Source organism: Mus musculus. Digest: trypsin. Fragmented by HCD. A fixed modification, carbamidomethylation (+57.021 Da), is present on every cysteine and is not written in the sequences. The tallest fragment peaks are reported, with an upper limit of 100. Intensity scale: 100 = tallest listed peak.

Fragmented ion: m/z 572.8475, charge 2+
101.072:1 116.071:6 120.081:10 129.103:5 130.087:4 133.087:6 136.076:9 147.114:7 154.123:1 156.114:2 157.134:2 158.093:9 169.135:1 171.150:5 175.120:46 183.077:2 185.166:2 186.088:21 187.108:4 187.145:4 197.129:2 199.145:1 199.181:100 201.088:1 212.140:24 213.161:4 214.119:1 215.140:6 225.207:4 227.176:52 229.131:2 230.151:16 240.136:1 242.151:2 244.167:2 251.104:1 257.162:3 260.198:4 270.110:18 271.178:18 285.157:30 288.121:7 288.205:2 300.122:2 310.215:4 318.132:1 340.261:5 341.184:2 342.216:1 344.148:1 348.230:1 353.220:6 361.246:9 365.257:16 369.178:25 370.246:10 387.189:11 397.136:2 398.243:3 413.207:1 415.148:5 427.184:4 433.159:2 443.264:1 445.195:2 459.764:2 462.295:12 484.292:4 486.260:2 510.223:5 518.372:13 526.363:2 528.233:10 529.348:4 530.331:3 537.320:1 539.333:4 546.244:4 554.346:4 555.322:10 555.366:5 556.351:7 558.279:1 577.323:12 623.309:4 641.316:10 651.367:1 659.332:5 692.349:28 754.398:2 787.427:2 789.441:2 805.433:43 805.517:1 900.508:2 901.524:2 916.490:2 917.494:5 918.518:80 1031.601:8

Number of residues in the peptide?
Length: 10 residues.

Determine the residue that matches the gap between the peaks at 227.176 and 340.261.
The residue matching the gap of 113.085 is leucine or isoleucine (L/I), residue mass 113.084.

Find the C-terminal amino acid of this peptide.
Lysine (K)

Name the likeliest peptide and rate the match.
#1 IIILDDTTLK (prob. 99%)

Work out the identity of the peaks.
- y1-18, 129.103
- y1-17, 130.087
- y1, 147.114
- internal TL-28, 187.145
- internal TL-18, 197.129
- a2, 199.181
- internal TL, 215.140
- b2, 227.176
- y2, 260.198
- internal DTT-18, 300.122
- internal DTT, 318.132
- b3, 340.261
- internal LDD, 344.148
- y3, 361.246
- internal DDTT, 433.159
- internal LDDT, 445.195
- y8(2+), 459.764
- y4, 462.295
- y5, 577.323
- y6, 692.349
- y7-18, 787.427
- y7, 805.433
- y8-18, 900.508
- y8, 918.518
- y9, 1031.601